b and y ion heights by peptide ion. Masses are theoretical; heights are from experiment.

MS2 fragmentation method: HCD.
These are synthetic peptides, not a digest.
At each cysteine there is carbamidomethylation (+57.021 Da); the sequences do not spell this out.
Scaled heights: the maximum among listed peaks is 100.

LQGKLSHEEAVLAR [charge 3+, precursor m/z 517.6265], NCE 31
m=175.12 i=7 y(1); m=242.15 i=21 b(2); m=246.16 i=4 y(2); m=299.17 i=2 b(3); m=359.24 i=12 y(3)
m=382.72 i=3 b(7)^2; m=427.27 i=1 b(4); m=447.25 i=7 b(8)^2; m=458.31 i=10 y(4); m=462.75 i=11 y(8)^2
m=511.77 i=6 b(9)^2; m=529.35 i=18 y(5); m=547.29 i=4 b(10)^2; m=562.81 i=16 y(10)^2; m=596.82 i=2 b(11)^2
m=626.85 i=7 y(11)^2; m=653.36 i=2 b(12)^2; m=655.36 i=100 y(12)^2; m=658.39 i=21 y(6); m=719.39 i=11 y(13)^2
m=764.44 i=2 b(7); m=787.43 i=16 y(7); m=924.49 i=6 y(8); m=1011.52 i=8 y(9); m=1124.61 i=3 y(10)

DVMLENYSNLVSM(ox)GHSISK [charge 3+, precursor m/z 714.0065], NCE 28
m=147.11 i=7 y(1); m=215.10 i=90 b(2); m=234.14 i=17 y(2); m=346.14 i=59 b(3); m=347.23 i=4 y(3)
m=431.71 i=4 y(8)^2; m=434.26 i=10 y(4); m=459.23 i=15 b(4); m=537.78 i=2 y(10)^2; m=571.32 i=2 y(5)
m=588.27 i=4 b(5); m=594.81 i=4 y(11)^2; m=628.34 i=14 y(6); m=638.32 i=23 y(12)^2; m=719.85 i=19 y(13)^2
m=775.38 i=9 y(7); m=776.87 i=62 y(14)^2; m=841.40 i=100 y(15)^2; m=862.41 i=62 y(8); m=897.94 i=83 y(16)^2
m=961.48 i=31 y(9); m=963.46 i=79 y(17)^2; m=1074.56 i=7 y(10); m=1188.60 i=10 y(11); m=1275.64 i=19 y(12)

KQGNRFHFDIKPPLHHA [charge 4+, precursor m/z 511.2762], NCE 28
m=227.11 i=17 y(2); m=336.18 i=100 y(6)^2; m=364.17 i=4 y(3); m=434.73 i=4 b(7)^2; m=456.77 i=17 y(8)^2
m=457.91 i=8 b(11)^3; m=490.27 i=33 b(12)^3; m=508.26 i=4 b(8)^2; m=565.78 i=96 b(9)^2; m=574.31 i=29 y(5)
m=595.98 i=8 y(15)^3; m=606.00 i=33 b(15)^3; m=622.32 i=54 b(10)^2; m=638.67 i=25 y(16)^3; m=671.36 i=75 y(6)
m=686.37 i=33 b(11)^2

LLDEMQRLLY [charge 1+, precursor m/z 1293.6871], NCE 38
m=227.18 i=26 b(2); m=342.20 i=46 b(3); m=471.24 i=41 b(4); m=564.35 i=14 y(4); m=602.29 i=14 b(5)
m=692.41 i=7 y(5); m=730.34 i=13 b(6); m=823.45 i=41 y(6); m=886.45 i=51 b(7); m=952.49 i=100 y(7)
m=999.53 i=14 b(8); m=1067.52 i=7 y(8); m=1112.61 i=7 b(9)

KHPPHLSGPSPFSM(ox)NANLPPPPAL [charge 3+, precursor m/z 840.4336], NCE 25
m=132.10 i=4 y(1); m=300.19 i=32 y(3); m=397.24 i=72 y(4); m=494.30 i=47 y(5); m=519.78 i=6 b(10)^2
m=591.35 i=76 y(6); m=641.84 i=2 b(12)^2; m=710.41 i=2 b(6); m=815.89 i=2 b(15)^2; m=851.41 i=6 b(16)^2
m=908.43 i=21 b(17)^2; m=964.98 i=100 b(18)^2; m=1013.50 i=42 b(19)^2; m=1030.52 i=6 y(20)^2; m=1062.03 i=38 b(20)^2
m=1110.55 i=14 b(21)^2; m=1194.60 i=8 b(23)^2

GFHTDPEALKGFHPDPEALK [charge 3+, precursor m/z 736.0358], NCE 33
m=147.11 i=40 y(1); m=260.20 i=16 y(2); m=331.23 i=21 y(3); m=342.16 i=59 b(3); m=443.20 i=18 b(4)
m=453.74 i=9 y(8)^2; m=555.78 i=8 y(10)^2; m=557.33 i=100 y(5); m=558.23 i=42 b(5); m=619.83 i=4 y(11)^2
m=672.36 i=4 y(6); m=711.89 i=4 y(13)^2; m=719.35 i=15 b(13)^2; m=769.41 i=61 y(7); m=784.33 i=5 b(7)
m=824.94 i=43 y(15)^2; m=855.36 i=11 b(8); m=882.45 i=5 y(16)^2; m=906.47 i=14 y(8); m=932.98 i=11 y(17)^2
m=938.44 i=3 b(17)^2; m=968.45 i=13 b(9); m=973.96 i=5 b(18)^2; m=1001.51 i=4 y(18)^2; m=1096.54 i=13 b(10)
m=1110.56 i=26 y(10); m=1238.65 i=12 y(11)

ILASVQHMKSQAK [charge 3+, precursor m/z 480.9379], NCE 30
m=147.11 i=6 y(1); m=218.15 i=5 y(2); m=227.18 i=15 b(2); m=415.22 i=7 y(7)^2; m=433.24 i=6 y(4)
m=479.25 i=4 y(8)^2; m=528.78 i=6 y(9)^2; m=561.34 i=5 y(5); m=572.30 i=22 y(10)^2; m=607.82 i=100 y(11)^2
m=664.36 i=43 y(12)^2; m=692.38 i=11 y(6); m=829.43 i=15 y(7); m=957.49 i=6 y(8)

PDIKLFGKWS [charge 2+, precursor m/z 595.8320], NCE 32
m=106.05 i=7 y(1); m=213.09 i=100 b(2); m=292.13 i=38 y(2); m=326.17 i=34 b(3); m=420.22 i=8 y(3)
m=433.25 i=7 y(7)^2; m=450.27 i=18 b(8)^2; m=454.27 i=22 b(4); m=477.25 i=18 y(4); m=489.79 i=10 y(8)^2
m=543.31 i=36 b(9)^2; m=547.31 i=6 y(9)^2; m=567.35 i=34 b(5); m=624.31 i=20 y(5); m=714.42 i=21 b(6)
m=737.40 i=23 y(6); m=771.44 i=12 b(7); m=865.49 i=28 y(7); m=899.53 i=25 b(8); m=978.58 i=13 y(8)
m=1093.60 i=11 y(9)

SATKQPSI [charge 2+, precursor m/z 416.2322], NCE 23
m=132.10 i=42 y(1); m=219.13 i=19 y(2); m=307.17 i=9 b(6)^2; m=316.19 i=94 y(3); m=350.68 i=32 b(7)^2
m=516.28 i=100 b(5); m=613.33 i=7 b(6); m=700.36 i=64 b(7)

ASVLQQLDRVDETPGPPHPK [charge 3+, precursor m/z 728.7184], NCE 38
m=147.11 i=30 y(1); m=159.08 i=15 b(2); m=244.17 i=57 y(2); m=258.14 i=22 b(3); m=288.17 i=3 y(5)^2
m=365.21 i=14 y(7)^2; m=371.23 i=6 b(4); m=478.28 i=11 y(4); m=575.33 i=39 y(5); m=587.30 i=3 y(11)^2
m=632.35 i=30 y(6); m=665.35 i=6 y(12)^2; m=728.38 i=34 b(13)^2; m=729.40 i=100 y(7); m=779.40 i=10 y(14)^2
m=830.45 i=4 y(8); m=843.43 i=13 y(15)^2; m=907.46 i=11 y(16)^2; m=959.49 i=4 y(9); m=964.01 i=10 y(17)^2
m=1225.65 i=4 b(11)

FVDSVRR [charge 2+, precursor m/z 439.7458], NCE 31
m=175.12 i=45 y(1); m=247.14 i=15 b(2); m=259.16 i=100 y(4)^2; m=316.68 i=12 y(5)^2; m=331.22 i=2 y(2)
m=362.17 i=5 b(3); m=366.21 i=24 y(6)^2; m=430.29 i=2 y(3); m=449.20 i=9 b(4); m=517.32 i=9 y(4)
m=548.27 i=16 b(5); m=632.35 i=26 y(5); m=704.37 i=10 b(6); m=731.42 i=5 y(6)

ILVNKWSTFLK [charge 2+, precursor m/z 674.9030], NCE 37
m=147.11 i=53 y(1); m=227.18 i=100 b(2); m=260.20 i=32 y(2); m=326.24 i=4 b(3); m=407.27 i=14 y(3)
m=455.26 i=4 y(7)^2; m=508.31 i=14 y(4); m=512.28 i=13 y(8)^2; m=561.82 i=14 y(9)^2; m=568.38 i=4 b(5)
m=595.34 i=37 y(5); m=618.36 i=11 y(10)^2; m=781.42 i=59 y(6); m=909.52 i=24 y(7); m=942.54 i=4 b(8)
m=1023.56 i=40 y(8); m=1089.61 i=2 b(9); m=1122.63 i=50 y(9); m=1235.71 i=6 y(10)